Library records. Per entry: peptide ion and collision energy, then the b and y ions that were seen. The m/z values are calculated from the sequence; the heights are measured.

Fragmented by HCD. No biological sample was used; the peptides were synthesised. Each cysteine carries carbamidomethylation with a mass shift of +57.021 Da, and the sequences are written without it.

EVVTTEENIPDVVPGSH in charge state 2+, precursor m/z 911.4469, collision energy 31
156.077 190 y1
229.118 20 b2
243.109 40 y2
300.130 20 y3
397.183 999 y4
429.234 70 b4
496.251 140 y5
530.282 30 b5
595.320 30 y6
659.325 20 b6
788.367 30 b7
807.400 340 y8
902.410 60 b8
920.484 40 y9
1015.494 60 b9
1034.526 30 y10
1163.569 30 y11
1292.612 30 y12
1393.659 60 y13

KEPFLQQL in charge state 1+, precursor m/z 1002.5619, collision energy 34
132.102 30 y1
258.145 300 b2
260.160 240 y2
355.198 40 b3
388.219 200 y3
501.303 80 y4
502.266 210 b4
615.350 440 b5
648.372 40 y5
743.409 220 b6
745.424 999 y6
871.467 150 b7
874.467 30 y7

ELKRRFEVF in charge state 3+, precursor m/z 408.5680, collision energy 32
166.086 622 y1
415.753 132 b6++
480.275 999 b7++
491.285 132 y7++
529.809 113 b8++
547.827 113 y8++

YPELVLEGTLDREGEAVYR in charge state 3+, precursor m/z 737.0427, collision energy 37
175.119 490 y1
261.123 270 b2
338.182 120 y2
390.166 310 b3
490.251 599 y8++
503.250 50 b4
508.288 270 y4
654.831 50 y11++
683.341 859 y12++
694.352 260 y6
747.863 280 y13++
804.405 999 y14++
823.394 170 y7
853.939 709 y15++
910.481 619 y16++
975.002 679 y17++
979.496 50 y8
1023.529 250 y18++

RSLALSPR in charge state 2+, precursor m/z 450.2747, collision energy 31
175.119 462 y1
244.140 75 b2
272.172 215 y2
357.224 54 b3
359.204 118 y3
428.262 204 b4
472.288 161 y4
541.346 419 b5
543.325 322 y5
628.378 978 b6
656.409 398 y6
725.430 247 b7
743.441 999 y7

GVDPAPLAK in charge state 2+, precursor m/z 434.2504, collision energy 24
147.113 60 y1
157.097 460 b2
218.150 20 y2
272.124 370 b3
298.692 300 y6++
356.205 410 y7++
428.287 180 y4
499.324 90 y5
596.377 999 y6
711.404 999 y7
721.388 30 b8

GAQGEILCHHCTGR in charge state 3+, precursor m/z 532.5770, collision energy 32
129.066 170 b2
175.119 20 y1
232.140 20 y2
257.124 60 b3
314.146 30 b4
315.642 40 y5++
333.188 40 y3
384.172 80 y6++
443.188 10 b5
464.187 220 y7++
493.219 140 y4
520.729 360 y8++
577.271 290 y9++
630.278 210 y5
641.793 120 y10++
670.303 999 y11++
734.333 90 y12++
767.337 130 y6
927.367 120 y7
1040.451 60 y8

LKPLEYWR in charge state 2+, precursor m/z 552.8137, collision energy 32
175.119 20 y1
242.186 90 b2
432.224 260 y6++
496.272 40 y7++
524.262 50 y3
653.304 130 y4
766.388 90 y5
863.441 999 y6